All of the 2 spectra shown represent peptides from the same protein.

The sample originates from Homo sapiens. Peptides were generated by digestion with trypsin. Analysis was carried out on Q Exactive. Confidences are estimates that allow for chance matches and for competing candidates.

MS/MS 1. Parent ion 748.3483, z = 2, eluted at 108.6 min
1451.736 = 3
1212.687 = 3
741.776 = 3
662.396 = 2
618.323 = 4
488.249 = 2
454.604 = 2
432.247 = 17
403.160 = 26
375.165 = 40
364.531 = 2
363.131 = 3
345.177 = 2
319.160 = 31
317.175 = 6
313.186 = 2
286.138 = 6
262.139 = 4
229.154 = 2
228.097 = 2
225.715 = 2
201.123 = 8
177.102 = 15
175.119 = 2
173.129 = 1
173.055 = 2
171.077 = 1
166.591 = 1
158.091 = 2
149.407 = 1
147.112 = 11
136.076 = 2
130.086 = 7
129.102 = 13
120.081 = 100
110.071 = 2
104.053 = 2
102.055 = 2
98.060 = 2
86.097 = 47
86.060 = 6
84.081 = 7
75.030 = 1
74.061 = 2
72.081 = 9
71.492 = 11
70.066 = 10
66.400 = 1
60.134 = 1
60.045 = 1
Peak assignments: 60.045 (Imm-S), 84.081 (Imm-K-NH3), 86.097 (Imm-L/I), 104.053 (Imm-M), 120.081 (Imm-F), 129.102 (y_1-H2O+), 130.086 (y_1-NH3+), 147.112 (y_1+), 171.077 (a_2+), 173.055 (int. GD), 173.129 (int. LS-CO), 201.123 (int. LS), 228.097 (a_3+), 262.139 (y_2+), 286.138 (int. IGD), 319.160 (y_3+), 363.131 (int. SQM(+15.99)), 375.165 (a_4+), 403.160 (b_4+), 432.247 (y_4+), 618.323 (y_5+)
Call: (-17.03)-QSGFLSQM(+15.99)WIGDK
Estimated probability: 99%

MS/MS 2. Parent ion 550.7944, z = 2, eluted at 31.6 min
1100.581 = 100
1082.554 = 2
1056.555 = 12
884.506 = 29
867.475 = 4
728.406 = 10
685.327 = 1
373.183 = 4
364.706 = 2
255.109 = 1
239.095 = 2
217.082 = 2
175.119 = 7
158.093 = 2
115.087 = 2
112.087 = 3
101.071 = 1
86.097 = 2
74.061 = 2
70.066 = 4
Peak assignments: 70.066 (Imm-P), 74.061 (a_1+), 86.097 (Imm-L/I), 101.071 (Imm-Q), 112.087 (Imm-R-NH3), 158.093 (y_1-NH3+), 175.119 (y_1+), 217.082 (b_2+), 364.706 (y_6++), 373.183 (b_3+), 685.327 (b_6+), 728.406 (y_6+), 867.475 (y_7-NH3+), 884.506 (y_7+), 1100.581 (precursor+)
Call: TDRPSQQLR
Estimated probability: 99%

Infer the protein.
Beta-galactosidase (lacZ, P00722, Escherichia coli).

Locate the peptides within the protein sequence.
TDRPSQQLR (45-53), QSGFLSQMWIGDK (762-774).

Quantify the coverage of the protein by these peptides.
Coverage = 22/1024 residues = 2%.